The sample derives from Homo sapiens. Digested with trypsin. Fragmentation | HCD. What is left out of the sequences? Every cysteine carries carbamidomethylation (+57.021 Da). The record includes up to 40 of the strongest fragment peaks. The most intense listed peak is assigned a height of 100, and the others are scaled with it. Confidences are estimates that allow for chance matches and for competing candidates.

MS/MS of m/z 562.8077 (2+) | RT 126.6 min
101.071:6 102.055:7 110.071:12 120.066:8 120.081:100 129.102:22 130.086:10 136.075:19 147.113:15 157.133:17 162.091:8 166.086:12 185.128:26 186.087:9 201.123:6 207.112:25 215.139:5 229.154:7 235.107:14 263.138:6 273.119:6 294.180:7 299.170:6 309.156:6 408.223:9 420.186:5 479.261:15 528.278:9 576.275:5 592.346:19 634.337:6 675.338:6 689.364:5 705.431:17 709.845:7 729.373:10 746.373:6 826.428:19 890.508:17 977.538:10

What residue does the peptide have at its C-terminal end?
It is lysine (K).

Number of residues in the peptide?
10 residues.

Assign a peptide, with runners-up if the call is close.
FSGQILANFK
ID confidence: 0.99

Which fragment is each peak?
imm(Q) 101.071; imm(F) 120.081; y1-H2O+ 129.102; y1-NH3+ 130.086; y1+ 147.113; int. LA-CO 157.133; int. LA 185.128; int. GQ 186.087; a2+ 207.112; b2+ 235.107; int. SGQ 273.119; y2+ 294.180; int. GQI 299.170; y3+ 408.223; b4+ 420.186; y4+ 479.261; y5+ 592.346; y6+ 705.431; y8+ 890.508; y9+ 977.538

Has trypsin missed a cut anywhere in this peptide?
None.

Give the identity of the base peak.
The ion imm(F) gives the peak at m/z 120.081; it corresponds to the immonium ion of phenylalanine.

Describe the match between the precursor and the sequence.
The theoretical value, m/z 562.8086, yields a relative error of -1.6 ppm.